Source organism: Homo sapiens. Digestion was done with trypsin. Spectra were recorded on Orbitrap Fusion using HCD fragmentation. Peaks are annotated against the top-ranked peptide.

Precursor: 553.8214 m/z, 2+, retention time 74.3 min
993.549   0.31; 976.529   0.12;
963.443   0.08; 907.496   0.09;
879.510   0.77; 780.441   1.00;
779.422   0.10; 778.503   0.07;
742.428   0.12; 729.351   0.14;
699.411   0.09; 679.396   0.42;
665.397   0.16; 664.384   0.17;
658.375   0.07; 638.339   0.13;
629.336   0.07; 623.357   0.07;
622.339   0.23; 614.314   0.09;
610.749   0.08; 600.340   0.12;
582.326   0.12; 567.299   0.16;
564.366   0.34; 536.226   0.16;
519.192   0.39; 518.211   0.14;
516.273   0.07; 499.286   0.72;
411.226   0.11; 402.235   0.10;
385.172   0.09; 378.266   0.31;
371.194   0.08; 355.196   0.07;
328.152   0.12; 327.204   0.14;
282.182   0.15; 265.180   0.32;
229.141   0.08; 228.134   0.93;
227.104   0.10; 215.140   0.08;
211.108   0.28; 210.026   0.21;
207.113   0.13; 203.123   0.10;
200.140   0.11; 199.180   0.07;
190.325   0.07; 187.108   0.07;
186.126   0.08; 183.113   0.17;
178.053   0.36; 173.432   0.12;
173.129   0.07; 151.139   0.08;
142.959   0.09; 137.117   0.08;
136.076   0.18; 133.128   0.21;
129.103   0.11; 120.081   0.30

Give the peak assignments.
y1 +K[Label:2H(4)] 151.139 | y2 +N 265.180 | y3 +I 378.266 | y5 +SV 564.366 | y6 +D 679.396 | y7 +T 780.441 | y8 +V 879.510 | y9 +N 993.549 | b2 +LN 228.134 | b3 +V 327.204 | y1-H2O 133.128 | y9-NH3 976.529 | b2-NH3 211.108 | b4-NH3 411.226 | a2 200.140 | internal SV 187.108

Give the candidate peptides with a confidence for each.
LNVTDSVINK[Label:2H(4)]
Certainty: 0.99

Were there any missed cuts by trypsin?
Missed cleavages: none.

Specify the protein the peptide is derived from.
Serine/threonine-protein kinase RIO1 (RIOK1, Q9BRS2), residues 125 to 134.

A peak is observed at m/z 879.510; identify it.
m/z 879.510 represents y8, namely the last 8 residues (VTDSVINK), charge 1+.